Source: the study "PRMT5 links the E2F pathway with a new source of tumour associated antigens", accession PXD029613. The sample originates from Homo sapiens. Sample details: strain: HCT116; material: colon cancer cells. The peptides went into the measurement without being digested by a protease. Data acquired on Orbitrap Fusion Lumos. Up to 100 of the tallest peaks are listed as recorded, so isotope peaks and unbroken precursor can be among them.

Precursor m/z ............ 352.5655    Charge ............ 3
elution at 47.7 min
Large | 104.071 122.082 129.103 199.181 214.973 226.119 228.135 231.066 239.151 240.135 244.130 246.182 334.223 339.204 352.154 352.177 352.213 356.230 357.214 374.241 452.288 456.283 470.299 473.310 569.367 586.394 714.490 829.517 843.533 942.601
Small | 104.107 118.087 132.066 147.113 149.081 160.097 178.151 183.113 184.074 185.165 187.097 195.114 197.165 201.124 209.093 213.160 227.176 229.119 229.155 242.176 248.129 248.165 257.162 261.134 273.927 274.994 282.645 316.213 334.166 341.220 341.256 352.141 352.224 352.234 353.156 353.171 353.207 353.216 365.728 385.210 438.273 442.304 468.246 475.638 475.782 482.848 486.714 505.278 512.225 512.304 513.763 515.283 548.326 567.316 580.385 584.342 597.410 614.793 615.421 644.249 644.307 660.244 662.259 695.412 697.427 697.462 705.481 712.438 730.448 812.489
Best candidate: ILDKIVQKV
Certainty: firm
PTMs: none
Chemical formula: C49H90N12O13
Share of listed intensity explained: 32%
Bonds covered: 8 of 8
Protein: F-box only protein 25 (FBXO25, Q8TCJ0)
Species: Homo sapiens
Residues whose order the peaks leave open: none
Annotation: 118.087 (y1), 199.181 (a2), 227.176 (b2), 229.155 (y2-NH3), 246.182 (y2), 341.220 (int(IVQ)), 341.256 (int(KIV)), 356.230 (y3-H2O), 357.214 (y3-NH3), 374.241 (y3), 442.304 (a4), 452.288 (b4-H2O), 456.283 (y4-NH3), 470.299 (b4), 473.310 (y4), 569.367 (y5-NH3), 586.394 (y5), 697.462 (y6-NH3), 714.490 (y6), 812.489 (y7-NH3), 829.517 (y7), 942.601 (y8)